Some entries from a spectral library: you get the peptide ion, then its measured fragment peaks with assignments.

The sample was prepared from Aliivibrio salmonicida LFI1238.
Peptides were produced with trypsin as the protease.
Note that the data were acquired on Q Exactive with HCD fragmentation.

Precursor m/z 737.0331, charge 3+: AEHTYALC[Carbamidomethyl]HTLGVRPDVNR
m/z: 155.081, RelativeIntensity: 4
m/z: 156.076, RelativeIntensity: 5
m/z: 173.092, RelativeIntensity: 14, id: a2+
m/z: 175.119, RelativeIntensity: 38, id: y1+
m/z: 193.108, RelativeIntensity: 4
m/z: 195.088, RelativeIntensity: 7
m/z: 201.087, RelativeIntensity: 4, id: b2+
m/z: 218.149, RelativeIntensity: 3
m/z: 221.103, RelativeIntensity: 7, id: int HT-H2O
m/z: 237.123, RelativeIntensity: 4
m/z: 239.113, RelativeIntensity: 47, id: int HT
m/z: 249.097, RelativeIntensity: 5, id: int EH-H2O
m/z: 267.109, RelativeIntensity: 12, id: int EH
m/z: 272.136, RelativeIntensity: 3, id: y2-NH3+
m/z: 289.162, RelativeIntensity: 6, id: y2+
m/z: 298.096, RelativeIntensity: 4, id: int C[Carbamidomethyl]H
m/z: 302.124, RelativeIntensity: 16
m/z: 310.150, RelativeIntensity: 3, id: a3+
m/z: 320.135, RelativeIntensity: 33, id: b3-H2O+
m/z: 338.145, RelativeIntensity: 61, id: b3+
m/z: 350.146, RelativeIntensity: 5
m/z: 371.203, RelativeIntensity: 4, id: y3-NH3+
m/z: 388.230, RelativeIntensity: 77, id: y3+
m/z: 402.176, RelativeIntensity: 4, id: int HTY
m/z: 421.183, RelativeIntensity: 13, id: b4-H2O+
m/z: 439.194, RelativeIntensity: 29, id: b4+
m/z: 456.753, RelativeIntensity: 4, id: y8++
m/z: 556.251, RelativeIntensity: 4
m/z: 584.245, RelativeIntensity: 12, id: b5-H2O+
m/z: 600.307, RelativeIntensity: 5, id: y5+
m/z: 625.323, RelativeIntensity: 13
m/z: 632.349, RelativeIntensity: 13, id: y11++
m/z: 656.336, RelativeIntensity: 5
m/z: 664.339, RelativeIntensity: 74
m/z: 670.340, RelativeIntensity: 22, id: y17+++
m/z: 670.676, RelativeIntensity: 45, id: y17+++ isotope
m/z: 673.291, RelativeIntensity: 6, id: b6+
m/z: 712.363, RelativeIntensity: 22, id: y12++
m/z: 719.351, RelativeIntensity: 6
m/z: 725.358, RelativeIntensity: 16
m/z: 731.032, RelativeIntensity: 32, id: p-H2O+++
m/z: 760.895, RelativeIntensity: 12
m/z: 768.904, RelativeIntensity: 27, id: y13++
m/z: 769.408, RelativeIntensity: 30, id: y13++ isotope
m/z: 802.899, RelativeIntensity: 4
m/z: 804.424, RelativeIntensity: 76, id: y14++
m/z: 877.447, RelativeIntensity: 13, id: y15-NH3++
m/z: 878.431, RelativeIntensity: 4
m/z: 885.955, RelativeIntensity: 69, id: y15++
m/z: 886.456, RelativeIntensity: 89, id: y15++ isotope
m/z: 895.475, RelativeIntensity: 6, id: y8-NH3+
m/z: 927.472, RelativeIntensity: 16, id: y16-H2O++
m/z: 936.480, RelativeIntensity: 100, id: y16++
m/z: 941.477, RelativeIntensity: 14
m/z: 1004.992, RelativeIntensity: 5
m/z: 1005.511, RelativeIntensity: 16
m/z: 1036.495, RelativeIntensity: 12
m/z: 1109.611, RelativeIntensity: 5, id: y10-NH3+
m/z: 1151.571, RelativeIntensity: 5
m/z: 1272.898, RelativeIntensity: 5
m/z: 1383.688, RelativeIntensity: 15
m/z: 1470.685, RelativeIntensity: 4
m/z: 1590.752, RelativeIntensity: 4
m/z: 1666.936, RelativeIntensity: 4
Posterior probability: 0.99

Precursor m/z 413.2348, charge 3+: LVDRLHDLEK
m/z: 86.097, RelativeIntensity: 100, id: L/I immonium
m/z: 92.175, RelativeIntensity: 2
m/z: 101.071, RelativeIntensity: 4
m/z: 101.108, RelativeIntensity: 2, id: K immonium
m/z: 102.055, RelativeIntensity: 9, id: E immonium
m/z: 104.053, RelativeIntensity: 2
m/z: 110.072, RelativeIntensity: 15, id: H immonium
m/z: 112.087, RelativeIntensity: 5, id: R-NH3 immonium
m/z: 115.087, RelativeIntensity: 9
m/z: 116.071, RelativeIntensity: 2
m/z: 120.081, RelativeIntensity: 12
m/z: 129.102, RelativeIntensity: 46, id: y1-H2O+
m/z: 130.086, RelativeIntensity: 18, id: y1-NH3+
m/z: 136.076, RelativeIntensity: 10
m/z: 142.123, RelativeIntensity: 2
m/z: 143.081, RelativeIntensity: 4
m/z: 143.118, RelativeIntensity: 4
m/z: 147.113, RelativeIntensity: 18, id: y1+
m/z: 155.118, RelativeIntensity: 3
m/z: 157.097, RelativeIntensity: 3
m/z: 157.133, RelativeIntensity: 8
m/z: 158.092, RelativeIntensity: 5
m/z: 159.076, RelativeIntensity: 2
m/z: 169.097, RelativeIntensity: 2
m/z: 173.128, RelativeIntensity: 6
m/z: 175.119, RelativeIntensity: 12
m/z: 185.128, RelativeIntensity: 2
m/z: 185.165, RelativeIntensity: 17, id: a2+
m/z: 187.144, RelativeIntensity: 4
m/z: 197.128, RelativeIntensity: 3
m/z: 200.139, RelativeIntensity: 3
m/z: 201.123, RelativeIntensity: 4
m/z: 211.119, RelativeIntensity: 6
m/z: 213.160, RelativeIntensity: 3, id: b2+
m/z: 215.139, RelativeIntensity: 4
m/z: 240.134, RelativeIntensity: 5
m/z: 254.869, RelativeIntensity: 3
m/z: 258.145, RelativeIntensity: 7, id: y2-H2O+
m/z: 261.643, RelativeIntensity: 2
m/z: 276.155, RelativeIntensity: 4, id: y2+
m/z: 288.202, RelativeIntensity: 3
m/z: 319.156, RelativeIntensity: 4
m/z: 322.187, RelativeIntensity: 11
m/z: 353.722, RelativeIntensity: 4
m/z: 368.690, RelativeIntensity: 6
m/z: 389.239, RelativeIntensity: 7, id: y3+
m/z: 425.232, RelativeIntensity: 9, id: b7++
m/z: 440.218, RelativeIntensity: 2
m/z: 456.259, RelativeIntensity: 2
m/z: 476.260, RelativeIntensity: 3
m/z: 480.255, RelativeIntensity: 3
m/z: 489.752, RelativeIntensity: 2
m/z: 504.259, RelativeIntensity: 8
m/z: 513.273, RelativeIntensity: 9, id: y8++
m/z: 522.276, RelativeIntensity: 2, id: int DRLH
m/z: 562.806, RelativeIntensity: 16, id: y9++
m/z: 598.299, RelativeIntensity: 6
m/z: 609.298, RelativeIntensity: 4
m/z: 621.345, RelativeIntensity: 2
m/z: 637.304, RelativeIntensity: 6
m/z: 710.343, RelativeIntensity: 2
m/z: 736.371, RelativeIntensity: 6
m/z: 849.454, RelativeIntensity: 2, id: b7+
m/z: 978.495, RelativeIntensity: 2
Posterior probability: 0.99

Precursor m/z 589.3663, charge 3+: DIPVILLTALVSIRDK
m/z: 129.102, RelativeIntensity: 15, id: y1-H2O+
m/z: 130.065, RelativeIntensity: 28
m/z: 130.086, RelativeIntensity: 7, id: y1-NH3+
m/z: 132.102, RelativeIntensity: 22
m/z: 136.076, RelativeIntensity: 13
m/z: 141.102, RelativeIntensity: 10
m/z: 143.118, RelativeIntensity: 11
m/z: 147.113, RelativeIntensity: 11, id: y1+
m/z: 155.081, RelativeIntensity: 7
m/z: 156.102, RelativeIntensity: 8
m/z: 157.134, RelativeIntensity: 18
m/z: 158.092, RelativeIntensity: 7
m/z: 159.092, RelativeIntensity: 8
m/z: 169.133, RelativeIntensity: 44
m/z: 171.113, RelativeIntensity: 9
m/z: 175.119, RelativeIntensity: 26
m/z: 183.076, RelativeIntensity: 9
m/z: 183.113, RelativeIntensity: 8
m/z: 183.149, RelativeIntensity: 9
m/z: 185.128, RelativeIntensity: 9
m/z: 185.165, RelativeIntensity: 13
m/z: 187.108, RelativeIntensity: 19
m/z: 191.118, RelativeIntensity: 19
m/z: 197.128, RelativeIntensity: 45
m/z: 199.180, RelativeIntensity: 16
m/z: 201.123, RelativeIntensity: 100, id: a2+
m/z: 211.144, RelativeIntensity: 8
m/z: 213.160, RelativeIntensity: 10
m/z: 215.103, RelativeIntensity: 13
m/z: 216.098, RelativeIntensity: 7
m/z: 219.113, RelativeIntensity: 20
m/z: 227.175, RelativeIntensity: 16
m/z: 229.118, RelativeIntensity: 24, id: b2+
m/z: 231.170, RelativeIntensity: 12
m/z: 245.077, RelativeIntensity: 9
m/z: 300.155, RelativeIntensity: 12
m/z: 310.212, RelativeIntensity: 34, id: int IPV
m/z: 328.708, RelativeIntensity: 7
m/z: 361.220, RelativeIntensity: 13
m/z: 405.177, RelativeIntensity: 8
m/z: 415.179, RelativeIntensity: 7
m/z: 423.296, RelativeIntensity: 15, id: int IPVI
m/z: 427.146, RelativeIntensity: 17
m/z: 448.252, RelativeIntensity: 24
m/z: 490.264, RelativeIntensity: 9
m/z: 518.259, RelativeIntensity: 7
m/z: 540.230, RelativeIntensity: 7
m/z: 561.335, RelativeIntensity: 17
m/z: 618.356, RelativeIntensity: 32, id: y5+
m/z: 633.288, RelativeIntensity: 8
m/z: 656.409, RelativeIntensity: 23
m/z: 671.426, RelativeIntensity: 11, id: y12++
m/z: 676.365, RelativeIntensity: 13
m/z: 703.342, RelativeIntensity: 7
m/z: 704.321, RelativeIntensity: 11
m/z: 717.425, RelativeIntensity: 24, id: y6+
m/z: 789.448, RelativeIntensity: 13
m/z: 830.509, RelativeIntensity: 15, id: y7+
m/z: 901.547, RelativeIntensity: 13, id: y8+
m/z: 902.542, RelativeIntensity: 15
m/z: 1002.594, RelativeIntensity: 23, id: y9+
m/z: 1015.615, RelativeIntensity: 7
m/z: 1115.679, RelativeIntensity: 14, id: y10+
m/z: 1228.758, RelativeIntensity: 8, id: y11+
Posterior probability: 0.99

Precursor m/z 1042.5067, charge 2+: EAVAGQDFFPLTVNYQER
m/z: 143.118, RelativeIntensity: 3, id: int AV-CO
m/z: 155.082, RelativeIntensity: 3
m/z: 159.092, RelativeIntensity: 3
m/z: 171.113, RelativeIntensity: 5, id: int AV
m/z: 173.092, RelativeIntensity: 6, id: a2+
m/z: 175.119, RelativeIntensity: 12, id: y1+
m/z: 183.076, RelativeIntensity: 4, id: b2-H2O+
m/z: 183.149, RelativeIntensity: 7, id: int PL-CO
m/z: 186.087, RelativeIntensity: 4, id: int GQ
m/z: 197.129, RelativeIntensity: 2
m/z: 201.087, RelativeIntensity: 20, id: b2+
m/z: 201.123, RelativeIntensity: 2, id: int TV
m/z: 211.144, RelativeIntensity: 6, id: int PL
m/z: 235.108, RelativeIntensity: 3, id: int DF-CO
m/z: 244.093, RelativeIntensity: 5, id: int QD
m/z: 254.150, RelativeIntensity: 7
m/z: 257.124, RelativeIntensity: 7, id: int AGQ
m/z: 258.109, RelativeIntensity: 4, id: int QE
m/z: 262.118, RelativeIntensity: 3
m/z: 263.103, RelativeIntensity: 4, id: int DF
m/z: 272.160, RelativeIntensity: 3, id: a3+
m/z: 282.145, RelativeIntensity: 12, id: b3-H2O+
m/z: 282.181, RelativeIntensity: 3
m/z: 284.088, RelativeIntensity: 3
m/z: 294.181, RelativeIntensity: 3
m/z: 300.155, RelativeIntensity: 13, id: b3+
m/z: 301.114, RelativeIntensity: 8, id: int GQD
m/z: 304.161, RelativeIntensity: 3, id: y2+
m/z: 325.187, RelativeIntensity: 3
m/z: 329.146, RelativeIntensity: 4
m/z: 348.155, RelativeIntensity: 3
m/z: 353.182, RelativeIntensity: 6, id: b4-H2O+
m/z: 355.125, RelativeIntensity: 3
m/z: 371.193, RelativeIntensity: 3, id: b4+
m/z: 372.151, RelativeIntensity: 12, id: int AGQD
m/z: 391.161, RelativeIntensity: 3, id: int QDF
m/z: 410.171, RelativeIntensity: 3, id: int DFF
m/z: 410.203, RelativeIntensity: 3, id: b5-H2O+
m/z: 432.220, RelativeIntensity: 3, id: y3+
m/z: 459.246, RelativeIntensity: 3
m/z: 471.220, RelativeIntensity: 3
m/z: 474.198, RelativeIntensity: 4
m/z: 519.220, RelativeIntensity: 3
m/z: 595.286, RelativeIntensity: 4, id: y4+
m/z: 653.289, RelativeIntensity: 4, id: b7-H2O+
m/z: 692.298, RelativeIntensity: 3, id: y5-NH3+
m/z: 709.326, RelativeIntensity: 17, id: y5+
m/z: 808.394, RelativeIntensity: 9, id: y6+
m/z: 909.443, RelativeIntensity: 13, id: y7+
m/z: 910.429, RelativeIntensity: 3
m/z: 1022.527, RelativeIntensity: 4, id: y8+
m/z: 1101.569, RelativeIntensity: 3, id: y9-H2O+
m/z: 1102.557, RelativeIntensity: 6, id: y9-NH3+
m/z: 1119.580, RelativeIntensity: 100, id: y9+
m/z: 1218.602, RelativeIntensity: 3
m/z: 1266.648, RelativeIntensity: 28, id: y10+
m/z: 1333.627, RelativeIntensity: 2
m/z: 1413.717, RelativeIntensity: 15, id: y11+
m/z: 1528.745, RelativeIntensity: 13, id: y12+
m/z: 1562.734, RelativeIntensity: 3
m/z: 1656.804, RelativeIntensity: 3, id: y13+
m/z: 1713.823, RelativeIntensity: 8, id: y14+
m/z: 1784.863, RelativeIntensity: 3, id: y15+
m/z: 1785.865, RelativeIntensity: 4, id: y15+ isotope
Posterior probability: 0.99

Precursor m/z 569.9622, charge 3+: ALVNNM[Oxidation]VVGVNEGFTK
m/z: 120.081, RelativeIntensity: 48, id: F immonium
m/z: 129.102, RelativeIntensity: 36, id: y1-H2O+
m/z: 130.086, RelativeIntensity: 13, id: y1-NH3+
m/z: 136.076, RelativeIntensity: 36
m/z: 147.113, RelativeIntensity: 22, id: y1+
m/z: 157.134, RelativeIntensity: 41, id: a2+
m/z: 159.092, RelativeIntensity: 9
m/z: 173.128, RelativeIntensity: 7
m/z: 175.119, RelativeIntensity: 18
m/z: 183.149, RelativeIntensity: 10
m/z: 185.092, RelativeIntensity: 10
m/z: 185.128, RelativeIntensity: 26, id: b2+
m/z: 185.165, RelativeIntensity: 30
m/z: 200.139, RelativeIntensity: 10
m/z: 201.124, RelativeIntensity: 7
m/z: 204.135, RelativeIntensity: 5
m/z: 211.144, RelativeIntensity: 11
m/z: 213.087, RelativeIntensity: 74
m/z: 213.160, RelativeIntensity: 10
m/z: 214.118, RelativeIntensity: 6
m/z: 216.098, RelativeIntensity: 7
m/z: 219.149, RelativeIntensity: 28
m/z: 228.134, RelativeIntensity: 7
m/z: 244.093, RelativeIntensity: 8
m/z: 247.144, RelativeIntensity: 9
m/z: 248.160, RelativeIntensity: 10, id: y2+
m/z: 260.196, RelativeIntensity: 5
m/z: 262.086, RelativeIntensity: 6
m/z: 298.176, RelativeIntensity: 6
m/z: 301.115, RelativeIntensity: 6, id: int NEG
m/z: 326.171, RelativeIntensity: 27
m/z: 330.163, RelativeIntensity: 10
m/z: 357.249, RelativeIntensity: 22
m/z: 359.239, RelativeIntensity: 7
m/z: 361.187, RelativeIntensity: 8
m/z: 376.128, RelativeIntensity: 6, id: int NNM[Oxidation]
m/z: 452.251, RelativeIntensity: 14, id: y4+
m/z: 464.240, RelativeIntensity: 19
m/z: 474.268, RelativeIntensity: 7
m/z: 475.196, RelativeIntensity: 12, id: int VNNM[Oxidation]
m/z: 480.257, RelativeIntensity: 12
m/z: 512.283, RelativeIntensity: 10, id: b5+
m/z: 527.296, RelativeIntensity: 6
m/z: 545.305, RelativeIntensity: 7
m/z: 581.294, RelativeIntensity: 7, id: y5+
m/z: 583.419, RelativeIntensity: 6
m/z: 589.294, RelativeIntensity: 10
m/z: 593.342, RelativeIntensity: 5
m/z: 602.308, RelativeIntensity: 100
m/z: 642.289, RelativeIntensity: 9, id: b6-NH3+
m/z: 655.350, RelativeIntensity: 7
m/z: 658.387, RelativeIntensity: 5
m/z: 659.318, RelativeIntensity: 12, id: b6+
m/z: 664.338, RelativeIntensity: 5
m/z: 695.335, RelativeIntensity: 18, id: y6+
m/z: 715.392, RelativeIntensity: 22
m/z: 741.360, RelativeIntensity: 6, id: b7-NH3+
m/z: 752.360, RelativeIntensity: 5
m/z: 827.463, RelativeIntensity: 6
m/z: 830.417, RelativeIntensity: 11
m/z: 851.425, RelativeIntensity: 41, id: y8+
m/z: 891.459, RelativeIntensity: 8
m/z: 927.471, RelativeIntensity: 29
m/z: 950.495, RelativeIntensity: 14, id: y9+
Posterior probability: 0.99

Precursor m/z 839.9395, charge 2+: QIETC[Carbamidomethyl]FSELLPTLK
m/z: 120.081, RelativeIntensity: 16, id: F immonium
m/z: 129.066, RelativeIntensity: 13
m/z: 129.102, RelativeIntensity: 15, id: y1-H2O+
m/z: 130.065, RelativeIntensity: 4
m/z: 130.086, RelativeIntensity: 8, id: y1-NH3+
m/z: 133.043, RelativeIntensity: 8, id: C(cam) immonium
m/z: 136.076, RelativeIntensity: 7
m/z: 147.113, RelativeIntensity: 15, id: y1+
m/z: 169.133, RelativeIntensity: 7
m/z: 171.113, RelativeIntensity: 4, id: int PT-CO
m/z: 181.097, RelativeIntensity: 11, id: int PT-H2O
m/z: 185.092, RelativeIntensity: 5
m/z: 187.144, RelativeIntensity: 8, id: int TL-CO
m/z: 196.144, RelativeIntensity: 23
m/z: 197.128, RelativeIntensity: 41, id: int TL-H2O
m/z: 199.108, RelativeIntensity: 8, id: int PT
m/z: 211.144, RelativeIntensity: 5, id: int LP
m/z: 213.087, RelativeIntensity: 9, id: int ET-H2O
m/z: 214.155, RelativeIntensity: 59, id: a2+
m/z: 215.139, RelativeIntensity: 6, id: int TL
m/z: 224.139, RelativeIntensity: 14, id: b2-H2O+
m/z: 225.123, RelativeIntensity: 17, id: b2-NH3+
m/z: 231.097, RelativeIntensity: 5, id: int ET
m/z: 235.108, RelativeIntensity: 4, id: int FS
m/z: 242.150, RelativeIntensity: 16, id: b2+
m/z: 260.197, RelativeIntensity: 17, id: y2+
m/z: 262.086, RelativeIntensity: 7, id: int TC[Carbamidomethyl]
m/z: 280.111, RelativeIntensity: 4
m/z: 294.181, RelativeIntensity: 11, id: int LPT-H2O
m/z: 312.191, RelativeIntensity: 8, id: int LPT
m/z: 326.171, RelativeIntensity: 4
m/z: 330.165, RelativeIntensity: 5, id: int SEL
m/z: 353.182, RelativeIntensity: 13, id: b3-H2O+
m/z: 354.165, RelativeIntensity: 10, id: b3-NH3+
m/z: 361.244, RelativeIntensity: 7, id: y3+
m/z: 371.192, RelativeIntensity: 8, id: b3+
m/z: 371.228, RelativeIntensity: 8
m/z: 373.117, RelativeIntensity: 5
m/z: 437.203, RelativeIntensity: 11
m/z: 440.286, RelativeIntensity: 17, id: y4-H2O+
m/z: 454.230, RelativeIntensity: 8, id: b4-H2O+
m/z: 455.212, RelativeIntensity: 9, id: b4-NH3+
m/z: 458.297, RelativeIntensity: 100, id: y4+
m/z: 506.224, RelativeIntensity: 11
m/z: 562.284, RelativeIntensity: 5
m/z: 571.381, RelativeIntensity: 17, id: y5+
m/z: 597.234, RelativeIntensity: 6
m/z: 675.375, RelativeIntensity: 5
m/z: 684.465, RelativeIntensity: 9, id: y6+
m/z: 707.374, RelativeIntensity: 6
m/z: 707.875, RelativeIntensity: 7
m/z: 732.389, RelativeIntensity: 7
m/z: 813.506, RelativeIntensity: 6, id: y7+
m/z: 830.934, RelativeIntensity: 11, id: p-H2O++
m/z: 886.496, RelativeIntensity: 5
m/z: 900.540, RelativeIntensity: 21, id: y8+
m/z: 902.486, RelativeIntensity: 5
m/z: 977.402, RelativeIntensity: 7, id: b8-H2O+
m/z: 1047.607, RelativeIntensity: 15, id: y9+
m/z: 1090.487, RelativeIntensity: 10, id: b9-H2O+
m/z: 1203.569, RelativeIntensity: 9, id: b10-H2O+
m/z: 1207.637, RelativeIntensity: 8, id: y10+
m/z: 1308.687, RelativeIntensity: 8, id: y11+
m/z: 1437.730, RelativeIntensity: 10, id: y12+
Posterior probability: 0.99